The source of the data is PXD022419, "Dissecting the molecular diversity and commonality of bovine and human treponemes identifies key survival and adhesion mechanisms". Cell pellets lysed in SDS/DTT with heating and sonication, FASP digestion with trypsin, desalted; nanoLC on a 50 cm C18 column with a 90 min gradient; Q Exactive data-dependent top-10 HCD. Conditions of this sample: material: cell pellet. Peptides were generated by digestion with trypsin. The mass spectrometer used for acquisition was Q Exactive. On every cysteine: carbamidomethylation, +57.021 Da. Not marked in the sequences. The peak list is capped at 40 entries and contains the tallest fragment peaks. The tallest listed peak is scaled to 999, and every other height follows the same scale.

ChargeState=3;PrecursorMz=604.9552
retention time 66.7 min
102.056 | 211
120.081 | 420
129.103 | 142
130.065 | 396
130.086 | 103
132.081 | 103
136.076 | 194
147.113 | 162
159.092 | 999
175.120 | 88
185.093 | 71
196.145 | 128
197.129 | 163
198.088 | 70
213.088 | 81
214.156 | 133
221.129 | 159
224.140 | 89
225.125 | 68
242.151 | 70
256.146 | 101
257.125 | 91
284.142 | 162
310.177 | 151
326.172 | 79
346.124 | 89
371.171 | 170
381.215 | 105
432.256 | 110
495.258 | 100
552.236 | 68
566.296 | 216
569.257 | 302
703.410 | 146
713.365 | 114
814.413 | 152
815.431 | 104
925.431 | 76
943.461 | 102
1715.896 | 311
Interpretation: QLTEDPWETFANAYK
Estimated confidence: almost certain
Runners-up: none close
Elemental formula: C83H117N19O27
Theoretical neutral mass: 1811.8366 Da
Mass error: +3.9 ppm
Cleavages seen: 9 of 14
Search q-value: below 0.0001
Annotation: 147.113 y1, 310.177 y2, 381.215 y3, 495.258 y4, 566.296 y5, 713.365 y6, 814.413 y7, 943.461 y8, 242.151 b2, 129.103 y1-18, 130.086 y1-17, 224.140 b2-18, 225.125 b2-17, 326.172 b3-17, 569.257 b5-18, 214.156 a2, 185.093 int. DP-28, 213.088 int. DP, 256.146 int. PW-28, 257.125 int. ANA, 284.142 int. PW, 346.124 int. TED, 102.056 E immonium, 120.081 F immonium, 136.076 Y immonium, 159.092 W immonium